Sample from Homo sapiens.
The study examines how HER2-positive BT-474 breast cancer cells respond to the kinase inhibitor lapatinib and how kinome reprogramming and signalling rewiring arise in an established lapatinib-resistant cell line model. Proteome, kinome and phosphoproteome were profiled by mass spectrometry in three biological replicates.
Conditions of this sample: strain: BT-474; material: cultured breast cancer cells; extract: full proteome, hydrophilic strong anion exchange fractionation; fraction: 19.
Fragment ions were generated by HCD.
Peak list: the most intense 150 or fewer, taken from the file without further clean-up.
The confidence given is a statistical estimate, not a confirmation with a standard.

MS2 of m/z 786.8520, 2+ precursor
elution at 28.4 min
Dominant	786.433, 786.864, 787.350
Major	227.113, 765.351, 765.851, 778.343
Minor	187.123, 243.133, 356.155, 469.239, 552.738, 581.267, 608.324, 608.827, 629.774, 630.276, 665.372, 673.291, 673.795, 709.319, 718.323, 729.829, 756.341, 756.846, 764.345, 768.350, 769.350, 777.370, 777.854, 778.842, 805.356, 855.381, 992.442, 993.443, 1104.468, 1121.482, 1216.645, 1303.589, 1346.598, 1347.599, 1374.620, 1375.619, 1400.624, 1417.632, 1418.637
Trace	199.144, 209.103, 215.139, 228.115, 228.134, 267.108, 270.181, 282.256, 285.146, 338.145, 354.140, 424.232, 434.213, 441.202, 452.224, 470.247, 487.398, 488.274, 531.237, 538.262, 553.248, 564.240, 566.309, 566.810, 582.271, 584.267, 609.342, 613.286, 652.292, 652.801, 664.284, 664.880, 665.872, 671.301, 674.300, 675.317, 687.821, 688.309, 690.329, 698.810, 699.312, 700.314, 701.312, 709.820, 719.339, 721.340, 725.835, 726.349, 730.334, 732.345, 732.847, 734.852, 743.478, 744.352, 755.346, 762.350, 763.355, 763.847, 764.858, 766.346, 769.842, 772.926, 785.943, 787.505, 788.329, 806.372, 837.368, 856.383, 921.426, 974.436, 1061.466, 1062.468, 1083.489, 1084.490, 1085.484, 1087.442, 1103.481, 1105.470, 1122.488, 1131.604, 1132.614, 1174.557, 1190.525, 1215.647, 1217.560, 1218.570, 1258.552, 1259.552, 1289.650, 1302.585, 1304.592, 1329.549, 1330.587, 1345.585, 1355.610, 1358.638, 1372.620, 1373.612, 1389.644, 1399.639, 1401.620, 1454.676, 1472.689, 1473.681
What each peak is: y2 (227.113), precursor-NH3^2 (778.343), y7 (768.350), precursor-H2O^2 (777.854), b13 (1417.632), b12^2 (673.795), y12^2 (673.291), b12 (1346.598), precursor-NH3^2+i (778.842), y9 (992.442), b13+i (1418.637), y8 (855.381), b5 (581.267), b7 (805.356), y11^2 (629.774), y4 (469.239), b6 (718.323), y13^2 (729.829), b10 (1104.468), y7+i (769.350), b12+i (1347.599), b10^2 (552.738), y10 (1121.482), y3 (356.155), LE internal (243.133), y9+i (993.443), y11^2+i (630.276), b13^2 (709.319), b13^2+i (709.820), b4 (452.224), b12^2+i (674.300), y8+i (856.383), y13^2+i (730.334), b4-H2O (434.213), y8-H2O (837.368), a6 (690.329), y12-H2O^2 (664.284), y10+i (1122.488), b11 (1217.560), y10-H2O (1103.481), b10+i (1105.470), y2-H2O (209.103), b6-H2O (700.314), y3-H2O (338.145), b5+i (582.271), y11 (1258.552), b2 (228.134), y12 (1345.585), b11+i (1218.570), a4 (424.232), LE-CO internal (215.139), b6-H2O+i (701.312), y4+i (470.247), y9-H2O (974.436), y11+i (1259.552), y5 (584.267), SHE internal (354.140), y6 (671.301), a13 (1389.644), HE internal (267.108), y2+i (228.115)
Likeliest peptide: [+43.0058]-AISHEHSPSDLEAH (99%)
Molecular formula: C65H97N21O25
Mass error: -4.4 ppm
Intensity explained: 40%
Bond coverage: 13 of 13
Taxon: Homo sapiens
Precursor neutral mass: 1571.689 Da
Residues whose order the peaks leave open: none